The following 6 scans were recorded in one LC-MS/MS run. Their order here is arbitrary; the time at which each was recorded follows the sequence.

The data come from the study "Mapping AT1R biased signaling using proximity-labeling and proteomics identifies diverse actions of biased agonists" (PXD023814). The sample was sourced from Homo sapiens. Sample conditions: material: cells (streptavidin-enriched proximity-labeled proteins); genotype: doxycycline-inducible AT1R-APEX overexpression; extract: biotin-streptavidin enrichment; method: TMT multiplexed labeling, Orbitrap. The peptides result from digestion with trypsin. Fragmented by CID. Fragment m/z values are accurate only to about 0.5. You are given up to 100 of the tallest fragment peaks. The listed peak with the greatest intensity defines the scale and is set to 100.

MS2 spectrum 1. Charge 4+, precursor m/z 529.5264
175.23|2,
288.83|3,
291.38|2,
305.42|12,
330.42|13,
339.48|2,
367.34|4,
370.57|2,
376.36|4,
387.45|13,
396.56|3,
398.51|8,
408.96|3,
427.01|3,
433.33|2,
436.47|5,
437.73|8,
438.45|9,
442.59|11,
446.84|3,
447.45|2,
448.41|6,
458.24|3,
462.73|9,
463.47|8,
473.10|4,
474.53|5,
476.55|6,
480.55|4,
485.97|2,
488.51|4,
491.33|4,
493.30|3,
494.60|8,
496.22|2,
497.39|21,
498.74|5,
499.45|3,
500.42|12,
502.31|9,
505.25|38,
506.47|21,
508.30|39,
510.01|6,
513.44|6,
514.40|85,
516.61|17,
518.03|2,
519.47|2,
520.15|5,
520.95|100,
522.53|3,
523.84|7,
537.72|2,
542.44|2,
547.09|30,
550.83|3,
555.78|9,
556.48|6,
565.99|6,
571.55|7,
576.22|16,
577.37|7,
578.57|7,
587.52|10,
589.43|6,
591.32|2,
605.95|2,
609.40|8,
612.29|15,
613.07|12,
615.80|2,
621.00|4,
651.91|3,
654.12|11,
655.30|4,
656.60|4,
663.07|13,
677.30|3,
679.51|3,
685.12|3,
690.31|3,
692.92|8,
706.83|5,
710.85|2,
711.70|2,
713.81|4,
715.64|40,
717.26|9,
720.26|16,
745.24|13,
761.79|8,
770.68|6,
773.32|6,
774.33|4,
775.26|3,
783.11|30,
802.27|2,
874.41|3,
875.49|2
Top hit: [TMT6plex]-HIEWESVLTNTAGC[Carbamidomethyl]LR - 99%
What each peak is:
* 175.23 = y_1
* 305.42 = b_3²⁺
* 367.34 = b_1
* 437.73 = y_8-H2O²⁺
* 462.73 = b_5²⁺
* 505.25 = y_4
* 555.78 = b_7²⁺
* 576.22 = y_5
* 577.37 = y_5 13C
* 587.52 = y_11-H2O²⁺
* 609.40 = b_3
* 612.29 = b_8²⁺
* 654.12 = b_9-H2O²⁺
* 663.07 = b_9²⁺
* 677.30 = y_6
* 720.26 = b_10²⁺
Eluted at 55.2 min

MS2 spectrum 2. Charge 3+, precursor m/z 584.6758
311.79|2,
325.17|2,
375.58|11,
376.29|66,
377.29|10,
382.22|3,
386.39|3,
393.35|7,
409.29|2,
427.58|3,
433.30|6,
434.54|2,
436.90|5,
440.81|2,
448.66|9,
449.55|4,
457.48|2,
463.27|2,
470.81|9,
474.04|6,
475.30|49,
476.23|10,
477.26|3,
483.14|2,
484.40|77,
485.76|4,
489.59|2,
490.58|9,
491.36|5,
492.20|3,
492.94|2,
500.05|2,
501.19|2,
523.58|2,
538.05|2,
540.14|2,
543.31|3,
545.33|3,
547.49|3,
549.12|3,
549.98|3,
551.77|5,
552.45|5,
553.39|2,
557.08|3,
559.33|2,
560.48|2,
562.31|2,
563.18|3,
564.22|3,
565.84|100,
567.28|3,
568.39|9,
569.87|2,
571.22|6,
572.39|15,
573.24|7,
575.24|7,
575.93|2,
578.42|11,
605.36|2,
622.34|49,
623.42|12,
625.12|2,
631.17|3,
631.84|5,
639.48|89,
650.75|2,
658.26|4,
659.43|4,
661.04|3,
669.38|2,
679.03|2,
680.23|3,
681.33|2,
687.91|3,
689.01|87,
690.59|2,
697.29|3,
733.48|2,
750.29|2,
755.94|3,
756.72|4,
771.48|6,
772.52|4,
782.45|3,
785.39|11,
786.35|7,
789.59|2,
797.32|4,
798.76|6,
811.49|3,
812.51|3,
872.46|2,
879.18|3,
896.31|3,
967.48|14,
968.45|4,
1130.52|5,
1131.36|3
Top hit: [TMT6plex]-DGGLPINAYFVK[TMT6plex] - 99%
What each peak is:
* 376.29 = y_1
* 377.29 = y_1 13C
* 448.66 = b_7²⁺
* 475.30 = y_2
* 476.23 = y_2 13C
* 484.40 = b_8²⁺
* 485.76 = y_6²⁺
* 565.84 = b_9²⁺
* 572.39 = b_4
* 573.24 = b_4 13C
* 622.34 = y_3
* 623.42 = y_3 13C
* 639.48 = b_10²⁺
* 689.01 = b_11²⁺
* 782.45 = b_6
* 785.39 = y_4
* 967.48 = b_8
* 968.45 = b_8 13C
* 1130.52 = b_9
* 1131.36 = b_9 13C
Eluted at 61.2 min

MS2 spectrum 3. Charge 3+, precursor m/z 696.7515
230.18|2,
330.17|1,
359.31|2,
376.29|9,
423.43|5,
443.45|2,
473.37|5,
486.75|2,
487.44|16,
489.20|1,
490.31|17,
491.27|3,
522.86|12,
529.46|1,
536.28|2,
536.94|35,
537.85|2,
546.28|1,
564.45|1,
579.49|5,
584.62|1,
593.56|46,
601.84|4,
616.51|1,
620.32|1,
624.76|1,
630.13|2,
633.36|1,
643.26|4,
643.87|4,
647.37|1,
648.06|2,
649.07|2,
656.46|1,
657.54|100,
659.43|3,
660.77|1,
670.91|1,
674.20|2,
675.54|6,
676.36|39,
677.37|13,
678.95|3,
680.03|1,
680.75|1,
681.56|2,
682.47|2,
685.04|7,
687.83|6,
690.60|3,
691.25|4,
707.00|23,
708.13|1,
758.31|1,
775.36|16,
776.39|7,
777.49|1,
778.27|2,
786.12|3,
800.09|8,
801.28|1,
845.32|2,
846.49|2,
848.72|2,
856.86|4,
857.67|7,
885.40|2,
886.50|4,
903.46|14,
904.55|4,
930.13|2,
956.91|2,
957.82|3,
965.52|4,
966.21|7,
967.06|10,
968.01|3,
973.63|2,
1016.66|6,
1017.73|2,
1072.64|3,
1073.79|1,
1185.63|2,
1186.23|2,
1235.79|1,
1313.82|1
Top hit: [TMT6plex]-K[TMT6plex]EEQVIQVWNK[TMT6plex] - 99%
What each peak is:
* 376.29 = y_1
* 423.43 = b_3²⁺
* 473.37 = y_2-NH3
* 487.44 = b_4²⁺
* 490.31 = y_2
* 491.27 = y_2 13C
* 536.94 = b_5²⁺
* 593.56 = b_6²⁺
* 657.54 = b_7²⁺
* 659.43 = y_3-NH3
* 676.36 = y_3
* 677.37 = y_3 13C
* 707.00 = b_8²⁺
* 775.36 = y_4
* 776.39 = y_4 13C
* 800.09 = b_9²⁺
* 886.50 = y_5-NH3
* 903.46 = y_5
* 904.55 = y_5 13C
* 1016.66 = y_6
* 1017.73 = y_6 13C
* 1072.64 = b_5
* 1073.79 = b_5 13C
* 1185.63 = b_6
Eluted at 36.2 min

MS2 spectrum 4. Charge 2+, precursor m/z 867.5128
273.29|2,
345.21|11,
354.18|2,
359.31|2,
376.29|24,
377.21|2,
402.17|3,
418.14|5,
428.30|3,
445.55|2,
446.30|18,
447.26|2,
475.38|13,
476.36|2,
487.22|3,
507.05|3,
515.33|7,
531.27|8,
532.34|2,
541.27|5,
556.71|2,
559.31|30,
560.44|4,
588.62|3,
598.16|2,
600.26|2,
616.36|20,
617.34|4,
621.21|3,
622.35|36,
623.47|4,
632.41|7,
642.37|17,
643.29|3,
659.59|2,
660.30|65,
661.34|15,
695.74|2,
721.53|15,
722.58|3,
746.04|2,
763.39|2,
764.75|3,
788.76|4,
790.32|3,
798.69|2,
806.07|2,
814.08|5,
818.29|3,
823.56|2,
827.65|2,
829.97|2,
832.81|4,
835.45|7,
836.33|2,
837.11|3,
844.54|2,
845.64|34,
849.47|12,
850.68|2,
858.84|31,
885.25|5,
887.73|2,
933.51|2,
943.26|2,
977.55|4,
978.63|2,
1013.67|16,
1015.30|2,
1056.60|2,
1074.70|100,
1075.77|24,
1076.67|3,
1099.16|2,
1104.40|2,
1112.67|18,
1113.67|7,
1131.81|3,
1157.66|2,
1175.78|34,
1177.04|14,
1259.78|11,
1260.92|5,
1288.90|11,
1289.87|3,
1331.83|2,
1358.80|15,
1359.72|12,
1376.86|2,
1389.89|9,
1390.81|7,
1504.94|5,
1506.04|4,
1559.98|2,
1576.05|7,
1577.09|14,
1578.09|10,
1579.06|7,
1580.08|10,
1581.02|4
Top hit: [TMT6plex]-DTITPQQVFVK[TMT6plex] - 99%
What each peak is:
* 345.21 = b_1
* 376.29 = y_1
* 377.21 = y_1 13C
* 428.30 = b_2-H2O
* 446.30 = b_2
* 447.26 = b_2 13C
* 475.38 = y_2
* 476.36 = y_2 13C
* 541.27 = b_3-H2O
* 559.31 = b_3
* 560.44 = b_3 13C
* 622.35 = y_3
* 623.47 = y_3 13C
* 632.41 = a_4
* 642.37 = b_4-H2O
* 643.29 = b_4-H2O 13C
* 660.30 = b_4
* 661.34 = b_4 13C
* 721.53 = y_4
* 722.58 = y_4 13C
* 849.47 = y_5
* 858.84 = precursor-H2O²⁺
* 977.55 = y_6
* 978.63 = y_6 13C
* 1013.67 = b_7
* 1074.70 = y_7
* 1075.77 = y_7 13C
* 1112.67 = b_8
* 1113.67 = b_8 13C
* 1157.66 = y_8-H2O
* 1175.78 = y_8
* 1259.78 = b_9
* 1260.92 = b_9 13C
* 1288.90 = y_9
* 1289.87 = y_9 13C
* 1358.80 = b_10
* 1359.72 = b_10 13C
* 1389.89 = y_10
* 1390.81 = y_10 13C
Eluted at 43.1 min

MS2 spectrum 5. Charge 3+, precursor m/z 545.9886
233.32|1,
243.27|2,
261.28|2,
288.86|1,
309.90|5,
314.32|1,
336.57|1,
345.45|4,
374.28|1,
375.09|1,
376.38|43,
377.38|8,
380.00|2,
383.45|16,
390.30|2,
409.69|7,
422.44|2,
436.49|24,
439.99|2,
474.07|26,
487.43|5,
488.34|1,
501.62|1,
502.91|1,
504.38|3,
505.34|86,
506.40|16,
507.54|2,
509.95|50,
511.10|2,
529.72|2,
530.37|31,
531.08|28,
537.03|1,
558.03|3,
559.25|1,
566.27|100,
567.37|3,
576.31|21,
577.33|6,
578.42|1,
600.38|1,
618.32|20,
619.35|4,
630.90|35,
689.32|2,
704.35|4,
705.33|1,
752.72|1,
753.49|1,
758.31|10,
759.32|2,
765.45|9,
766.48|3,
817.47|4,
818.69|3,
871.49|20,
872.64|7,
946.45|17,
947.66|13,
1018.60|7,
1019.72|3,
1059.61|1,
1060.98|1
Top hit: [TMT6plex]-DIWNIFLEK[TMT6plex] - 99%
What each peak is:
* 309.90 = y_3²⁺
* 376.38 = y_1
* 377.38 = y_1 13C
* 380.00 = b_4²⁺
* 383.45 = y_4²⁺
* 436.49 = b_5²⁺
* 505.34 = y_2
* 506.40 = y_2 13C
* 509.95 = b_6²⁺
* 566.27 = b_7²⁺
* 618.32 = y_3
* 619.35 = y_3 13C
* 630.90 = b_8²⁺
* 758.31 = b_4
* 759.32 = b_4 13C
* 765.45 = y_4
* 766.48 = y_4 13C
* 871.49 = b_5
* 872.64 = b_5 13C
* 1018.60 = b_6
* 1019.72 = b_6 13C
Eluted at 82.4 min

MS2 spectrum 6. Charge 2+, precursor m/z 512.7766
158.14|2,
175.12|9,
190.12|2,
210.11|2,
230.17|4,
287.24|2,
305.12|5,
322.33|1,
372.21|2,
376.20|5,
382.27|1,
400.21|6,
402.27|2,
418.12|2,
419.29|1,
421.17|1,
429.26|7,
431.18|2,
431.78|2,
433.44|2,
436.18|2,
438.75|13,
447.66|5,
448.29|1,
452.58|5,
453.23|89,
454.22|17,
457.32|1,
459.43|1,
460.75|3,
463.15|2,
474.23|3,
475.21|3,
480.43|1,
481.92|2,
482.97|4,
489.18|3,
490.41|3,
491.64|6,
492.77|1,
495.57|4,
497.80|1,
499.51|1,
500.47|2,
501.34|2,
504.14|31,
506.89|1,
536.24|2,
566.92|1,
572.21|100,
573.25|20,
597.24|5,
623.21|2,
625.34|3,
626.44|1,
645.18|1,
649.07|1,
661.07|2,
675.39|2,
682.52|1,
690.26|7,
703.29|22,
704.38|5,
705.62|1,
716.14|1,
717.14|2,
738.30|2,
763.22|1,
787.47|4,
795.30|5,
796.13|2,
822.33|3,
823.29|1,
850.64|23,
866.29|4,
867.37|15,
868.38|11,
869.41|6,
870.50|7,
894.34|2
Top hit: [TMT6plex]-GLGDMFR - 98%
What each peak is:
* 158.14 = y_1-NH3
* 175.12 = y_1
* 305.12 = y_2-NH3
* 400.21 = b_2
* 429.26 = a_3
* 453.23 = y_3
* 454.22 = y_3 13C
* 504.14 = precursor-H2O²⁺
* 572.21 = b_4
* 573.25 = b_4 13C
* 625.34 = y_5
* 626.44 = y_5 13C
* 675.39 = a_5
* 703.29 = b_5
* 704.38 = b_5 13C
* 738.30 = y_6
Eluted at 26.9 min